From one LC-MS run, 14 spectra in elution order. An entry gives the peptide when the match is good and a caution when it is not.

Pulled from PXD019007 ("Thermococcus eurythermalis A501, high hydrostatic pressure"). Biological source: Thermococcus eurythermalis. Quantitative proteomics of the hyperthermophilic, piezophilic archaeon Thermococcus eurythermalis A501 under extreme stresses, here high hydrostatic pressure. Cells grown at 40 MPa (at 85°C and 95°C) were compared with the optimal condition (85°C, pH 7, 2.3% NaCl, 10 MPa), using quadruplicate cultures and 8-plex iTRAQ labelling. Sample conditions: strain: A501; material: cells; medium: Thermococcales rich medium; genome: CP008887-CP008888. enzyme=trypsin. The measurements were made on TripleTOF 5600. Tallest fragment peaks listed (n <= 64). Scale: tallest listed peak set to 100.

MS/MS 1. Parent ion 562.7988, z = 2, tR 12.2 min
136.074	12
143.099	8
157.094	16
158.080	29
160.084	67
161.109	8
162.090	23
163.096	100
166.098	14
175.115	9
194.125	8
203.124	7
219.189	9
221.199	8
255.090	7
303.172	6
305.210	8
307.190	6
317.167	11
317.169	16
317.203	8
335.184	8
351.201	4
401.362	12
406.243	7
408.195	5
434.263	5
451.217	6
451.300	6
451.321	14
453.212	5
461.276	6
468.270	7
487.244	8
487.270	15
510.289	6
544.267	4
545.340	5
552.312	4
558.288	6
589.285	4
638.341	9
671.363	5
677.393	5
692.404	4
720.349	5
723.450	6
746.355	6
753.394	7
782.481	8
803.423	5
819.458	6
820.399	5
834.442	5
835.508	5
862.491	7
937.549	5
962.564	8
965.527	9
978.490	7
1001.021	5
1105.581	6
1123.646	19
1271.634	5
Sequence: no confident match
Measured neutral mass: 1123.583 Da

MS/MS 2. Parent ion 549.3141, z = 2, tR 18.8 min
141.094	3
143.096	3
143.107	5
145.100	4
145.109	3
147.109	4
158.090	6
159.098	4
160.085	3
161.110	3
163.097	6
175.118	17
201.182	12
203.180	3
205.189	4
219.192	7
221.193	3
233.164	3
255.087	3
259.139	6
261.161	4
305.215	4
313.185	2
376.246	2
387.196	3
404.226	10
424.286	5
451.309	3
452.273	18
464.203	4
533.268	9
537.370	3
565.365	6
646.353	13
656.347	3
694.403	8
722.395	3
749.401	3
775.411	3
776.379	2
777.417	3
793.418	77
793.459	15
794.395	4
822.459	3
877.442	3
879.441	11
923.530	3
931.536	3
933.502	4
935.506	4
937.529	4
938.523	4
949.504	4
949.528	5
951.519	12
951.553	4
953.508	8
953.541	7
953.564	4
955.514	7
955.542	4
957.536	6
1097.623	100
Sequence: no peptide assigned
Measured neutral mass: 1096.614 Da

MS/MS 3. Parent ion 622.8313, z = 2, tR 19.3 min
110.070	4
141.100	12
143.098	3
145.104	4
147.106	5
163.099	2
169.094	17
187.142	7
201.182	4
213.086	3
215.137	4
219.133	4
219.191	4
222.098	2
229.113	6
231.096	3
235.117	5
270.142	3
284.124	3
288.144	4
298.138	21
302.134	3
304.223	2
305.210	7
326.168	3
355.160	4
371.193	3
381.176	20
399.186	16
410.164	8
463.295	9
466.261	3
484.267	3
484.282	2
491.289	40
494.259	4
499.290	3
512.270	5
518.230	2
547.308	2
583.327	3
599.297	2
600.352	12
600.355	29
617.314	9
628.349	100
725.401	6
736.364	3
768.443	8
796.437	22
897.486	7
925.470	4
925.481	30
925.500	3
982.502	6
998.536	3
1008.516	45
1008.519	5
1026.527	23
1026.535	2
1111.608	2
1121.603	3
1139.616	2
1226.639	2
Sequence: unknown
Measured neutral mass: 1243.648 Da

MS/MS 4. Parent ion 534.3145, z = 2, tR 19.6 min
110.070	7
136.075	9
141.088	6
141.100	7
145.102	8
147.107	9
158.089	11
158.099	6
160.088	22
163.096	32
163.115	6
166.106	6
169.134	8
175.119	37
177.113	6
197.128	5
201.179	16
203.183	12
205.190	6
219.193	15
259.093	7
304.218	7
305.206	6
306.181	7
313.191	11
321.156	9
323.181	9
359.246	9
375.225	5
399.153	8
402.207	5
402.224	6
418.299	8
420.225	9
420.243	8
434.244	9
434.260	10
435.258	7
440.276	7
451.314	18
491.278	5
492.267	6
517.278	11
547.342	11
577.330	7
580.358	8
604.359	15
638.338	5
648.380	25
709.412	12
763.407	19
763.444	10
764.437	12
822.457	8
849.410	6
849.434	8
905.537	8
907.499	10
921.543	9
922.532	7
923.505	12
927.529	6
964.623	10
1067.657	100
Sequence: [+304.2054]-DAFALAR, probability 0.70
Measured neutral mass: 1066.614 Da
Ion assignments:
- 175.119: y1
- 359.246: y3
- 420.243: b1
- 491.278: b2
- 638.338: b3
- 648.380: y6
- 822.457: b5

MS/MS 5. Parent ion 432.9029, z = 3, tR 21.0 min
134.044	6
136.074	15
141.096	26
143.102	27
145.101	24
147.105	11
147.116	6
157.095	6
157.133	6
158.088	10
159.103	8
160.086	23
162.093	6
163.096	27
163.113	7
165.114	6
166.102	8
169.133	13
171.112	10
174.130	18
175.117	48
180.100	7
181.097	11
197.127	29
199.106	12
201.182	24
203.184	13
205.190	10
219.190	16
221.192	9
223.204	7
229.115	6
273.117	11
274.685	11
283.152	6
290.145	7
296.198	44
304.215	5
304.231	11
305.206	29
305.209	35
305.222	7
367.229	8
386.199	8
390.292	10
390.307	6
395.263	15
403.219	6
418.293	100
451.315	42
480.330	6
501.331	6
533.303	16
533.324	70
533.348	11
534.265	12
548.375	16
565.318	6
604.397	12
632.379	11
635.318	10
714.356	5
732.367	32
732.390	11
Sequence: [+304.2054]-LM[+15.9949]PTMLDR, probability 0.90
Precursor error: -1.2 ppm
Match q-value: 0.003
Organism: Thermococcus eurythermalis
Measured neutral mass: 1295.687 Da
Ion assignments:
- 158.088: y1-NH3
- 175.117: y1
- 273.117: y2-NH3
- 290.145: y2
- 305.209: whole tag
- 386.199: y3-NH3
- 390.307: a1
- 403.219: y3
- 418.293: b1
- 501.331: b2-CH4SO
- 534.265: y4
- 565.318: b2
- 635.318: y5
- 714.356: y6-H2O
- 732.367: y6

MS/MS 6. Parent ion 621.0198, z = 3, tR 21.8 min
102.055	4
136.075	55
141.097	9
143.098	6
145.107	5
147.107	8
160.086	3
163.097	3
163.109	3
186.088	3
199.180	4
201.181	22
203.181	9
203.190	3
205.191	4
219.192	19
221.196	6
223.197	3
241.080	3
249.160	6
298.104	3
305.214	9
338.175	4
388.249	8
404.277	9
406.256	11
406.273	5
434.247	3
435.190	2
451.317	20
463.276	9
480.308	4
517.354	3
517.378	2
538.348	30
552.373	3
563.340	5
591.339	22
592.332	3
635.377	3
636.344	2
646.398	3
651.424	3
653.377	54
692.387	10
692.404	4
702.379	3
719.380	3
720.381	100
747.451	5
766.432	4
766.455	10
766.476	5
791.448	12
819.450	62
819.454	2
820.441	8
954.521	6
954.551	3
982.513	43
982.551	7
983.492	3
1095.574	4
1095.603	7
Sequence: unassigned
Measured neutral mass: 1860.038 Da

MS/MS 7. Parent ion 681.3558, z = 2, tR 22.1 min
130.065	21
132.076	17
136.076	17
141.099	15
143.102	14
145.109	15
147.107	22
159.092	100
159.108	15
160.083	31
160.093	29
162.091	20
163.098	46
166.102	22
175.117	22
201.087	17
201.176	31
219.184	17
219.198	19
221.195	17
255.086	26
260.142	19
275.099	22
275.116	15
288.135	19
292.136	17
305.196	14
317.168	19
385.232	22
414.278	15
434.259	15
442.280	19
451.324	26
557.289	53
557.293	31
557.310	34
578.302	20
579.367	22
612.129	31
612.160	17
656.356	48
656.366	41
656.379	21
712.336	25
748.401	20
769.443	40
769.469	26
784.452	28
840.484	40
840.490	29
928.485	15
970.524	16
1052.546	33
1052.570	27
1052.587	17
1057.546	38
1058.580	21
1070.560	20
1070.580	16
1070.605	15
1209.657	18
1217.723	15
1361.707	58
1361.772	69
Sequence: [+304.2054]-HDVIAETWS, probability 0.55
Measured neutral mass: 1360.697 Da
Ion assignments:
- 159.092: imm. W
- 385.232: b4++
- 414.278: a1
- 442.280: b1
- 557.293: b2
- 656.366: b3
- 769.443: b4
- 840.490: b5
- 1052.570: b7-H2O
- 1070.580: b7
- 1361.707: precursor

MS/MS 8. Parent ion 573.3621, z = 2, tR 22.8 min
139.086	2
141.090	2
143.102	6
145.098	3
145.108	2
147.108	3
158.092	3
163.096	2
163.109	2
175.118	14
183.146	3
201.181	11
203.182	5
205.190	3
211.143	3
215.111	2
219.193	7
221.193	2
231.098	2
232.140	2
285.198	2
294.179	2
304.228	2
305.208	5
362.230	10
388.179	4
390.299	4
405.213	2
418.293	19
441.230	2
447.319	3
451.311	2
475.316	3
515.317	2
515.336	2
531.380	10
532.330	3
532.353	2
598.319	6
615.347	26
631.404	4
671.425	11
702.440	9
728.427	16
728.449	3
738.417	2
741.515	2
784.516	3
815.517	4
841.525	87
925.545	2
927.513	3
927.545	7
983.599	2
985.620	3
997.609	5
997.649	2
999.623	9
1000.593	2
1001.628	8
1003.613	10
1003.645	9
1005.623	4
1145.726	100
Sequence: [+304.2054]-IIPITER, probability 0.40
Measured neutral mass: 1144.710 Da
Ion assignments:
- 158.092: y1-NH3
- 175.118: y1
- 388.179: y3-NH3
- 390.299: a1
- 405.213: y3
- 418.293: b1
- 441.230: internal PITE
- 531.380: b2
- 598.319: y5-NH3
- 615.347: y5
- 728.427: y6
- 741.515: b4

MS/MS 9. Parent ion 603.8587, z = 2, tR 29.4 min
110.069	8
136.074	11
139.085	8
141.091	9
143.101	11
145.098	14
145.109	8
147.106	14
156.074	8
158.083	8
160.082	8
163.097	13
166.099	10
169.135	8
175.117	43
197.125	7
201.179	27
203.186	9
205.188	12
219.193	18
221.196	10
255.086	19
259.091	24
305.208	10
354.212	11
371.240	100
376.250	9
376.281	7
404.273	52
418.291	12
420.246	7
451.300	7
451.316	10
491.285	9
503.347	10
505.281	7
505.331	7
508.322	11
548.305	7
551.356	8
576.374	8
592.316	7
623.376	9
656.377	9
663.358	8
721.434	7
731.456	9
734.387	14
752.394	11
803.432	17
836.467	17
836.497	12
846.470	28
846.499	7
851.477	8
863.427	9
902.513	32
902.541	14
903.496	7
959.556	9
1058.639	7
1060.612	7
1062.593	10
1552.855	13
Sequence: no peptide assigned
Measured neutral mass: 1205.703 Da

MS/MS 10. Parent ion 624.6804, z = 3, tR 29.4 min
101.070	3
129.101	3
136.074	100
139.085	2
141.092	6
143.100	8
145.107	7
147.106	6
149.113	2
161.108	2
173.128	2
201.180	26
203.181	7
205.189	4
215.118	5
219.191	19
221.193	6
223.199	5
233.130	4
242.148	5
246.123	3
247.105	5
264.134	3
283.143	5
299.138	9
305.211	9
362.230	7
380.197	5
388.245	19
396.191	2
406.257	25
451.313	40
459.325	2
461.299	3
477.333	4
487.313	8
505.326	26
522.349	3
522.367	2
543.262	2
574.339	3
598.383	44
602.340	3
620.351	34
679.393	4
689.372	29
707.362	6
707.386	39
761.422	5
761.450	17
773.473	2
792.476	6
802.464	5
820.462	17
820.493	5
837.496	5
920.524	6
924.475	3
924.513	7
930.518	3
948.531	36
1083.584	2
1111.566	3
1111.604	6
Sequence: [+304.2054]-GVEMARPGM[+15.9949]TAK[+304.2054], probability 0.35
Measured neutral mass: 1871.019 Da
Ion assignments:
- 305.211: whole tag
- 362.230: b1
- 451.313: y1
- 461.299: b2
- 505.326: y2-NH3
- 522.349: y2
- 920.524: a6
- 924.513: y6
- 930.518: b6-H2O
- 948.531: b6

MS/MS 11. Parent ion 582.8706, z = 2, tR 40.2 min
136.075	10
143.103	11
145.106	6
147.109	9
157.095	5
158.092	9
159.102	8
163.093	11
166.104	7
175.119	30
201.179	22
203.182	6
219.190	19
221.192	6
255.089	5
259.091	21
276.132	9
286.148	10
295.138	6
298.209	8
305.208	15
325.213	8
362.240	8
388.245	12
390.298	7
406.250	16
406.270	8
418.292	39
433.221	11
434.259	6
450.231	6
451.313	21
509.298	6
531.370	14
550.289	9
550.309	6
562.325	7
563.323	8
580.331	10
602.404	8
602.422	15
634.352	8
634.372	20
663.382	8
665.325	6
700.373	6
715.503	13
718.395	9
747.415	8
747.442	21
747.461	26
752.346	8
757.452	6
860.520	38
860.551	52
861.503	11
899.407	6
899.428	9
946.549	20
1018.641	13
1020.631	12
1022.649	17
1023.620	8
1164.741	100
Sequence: [+304.2054]-IALGLAFR, probability 0.35
Measured neutral mass: 1163.727 Da
Ion assignments:
- 158.092: y1-NH3
- 175.119: y1
- 305.208: whole tag
- 390.298: a1
- 418.292: b1
- 563.323: y5
- 602.404: b3
- 747.442: y7

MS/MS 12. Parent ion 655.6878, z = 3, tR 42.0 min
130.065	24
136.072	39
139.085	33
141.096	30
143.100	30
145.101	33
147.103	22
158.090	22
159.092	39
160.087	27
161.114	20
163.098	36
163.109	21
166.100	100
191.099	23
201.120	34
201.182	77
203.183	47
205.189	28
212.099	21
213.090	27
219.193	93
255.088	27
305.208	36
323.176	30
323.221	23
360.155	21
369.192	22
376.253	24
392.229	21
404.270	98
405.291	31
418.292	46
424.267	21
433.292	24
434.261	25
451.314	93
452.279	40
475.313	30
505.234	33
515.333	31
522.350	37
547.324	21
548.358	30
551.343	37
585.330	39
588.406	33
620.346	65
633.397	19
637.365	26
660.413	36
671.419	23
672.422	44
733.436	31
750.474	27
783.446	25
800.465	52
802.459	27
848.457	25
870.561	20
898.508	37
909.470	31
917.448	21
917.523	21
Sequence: no confident match
Measured neutral mass: 1964.042 Da

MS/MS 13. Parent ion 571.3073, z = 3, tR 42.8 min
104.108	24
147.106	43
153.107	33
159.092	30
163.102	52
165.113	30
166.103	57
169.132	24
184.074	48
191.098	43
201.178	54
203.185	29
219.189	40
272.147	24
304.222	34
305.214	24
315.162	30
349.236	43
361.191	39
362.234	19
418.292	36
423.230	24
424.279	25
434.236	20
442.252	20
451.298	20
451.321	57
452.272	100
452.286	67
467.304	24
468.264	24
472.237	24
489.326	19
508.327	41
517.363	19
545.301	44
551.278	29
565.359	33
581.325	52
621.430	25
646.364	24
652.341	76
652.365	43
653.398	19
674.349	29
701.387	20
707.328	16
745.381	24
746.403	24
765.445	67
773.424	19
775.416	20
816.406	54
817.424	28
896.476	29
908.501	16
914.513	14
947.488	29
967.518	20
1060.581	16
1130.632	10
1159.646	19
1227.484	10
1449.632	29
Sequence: [+304.2054]-FEALMAAEALGER, probability 0.90
Precursor error: +4.8 ppm
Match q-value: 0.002
Organism: Thermococcus eurythermalis
Measured neutral mass: 1710.900 Da
Ion assignments:
- 305.214: whole tag
- 424.279: a1
- 452.286: b1
- 545.301: y5
- 581.325: b2
- 652.365: b3
- 674.349: y6
- 745.381: y7
- 765.445: b4
- 816.406: y8
- 896.476: b5
- 967.518: b6

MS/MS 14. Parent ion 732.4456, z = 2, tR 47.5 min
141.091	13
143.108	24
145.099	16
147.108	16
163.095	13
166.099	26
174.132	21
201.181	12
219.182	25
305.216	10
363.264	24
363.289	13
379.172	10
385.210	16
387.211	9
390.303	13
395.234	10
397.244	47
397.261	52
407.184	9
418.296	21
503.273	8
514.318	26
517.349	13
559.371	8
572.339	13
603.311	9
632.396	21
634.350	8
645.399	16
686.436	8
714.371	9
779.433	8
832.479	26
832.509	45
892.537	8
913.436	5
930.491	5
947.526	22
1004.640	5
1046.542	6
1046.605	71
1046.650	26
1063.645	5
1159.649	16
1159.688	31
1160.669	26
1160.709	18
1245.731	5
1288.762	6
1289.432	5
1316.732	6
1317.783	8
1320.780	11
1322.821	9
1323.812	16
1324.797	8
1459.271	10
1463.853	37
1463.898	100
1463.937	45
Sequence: [+304.2054]-IVDFILGLGGR, probability 0.55
Measured neutral mass: 1462.877 Da
Ion assignments:
- 390.303: a1
- 418.296: b1
- 632.396: b3
- 832.509: y8
- 892.537: b5
- 930.491: y9-NH3
- 947.526: y9
- 1046.605: y10
- 1463.898: precursor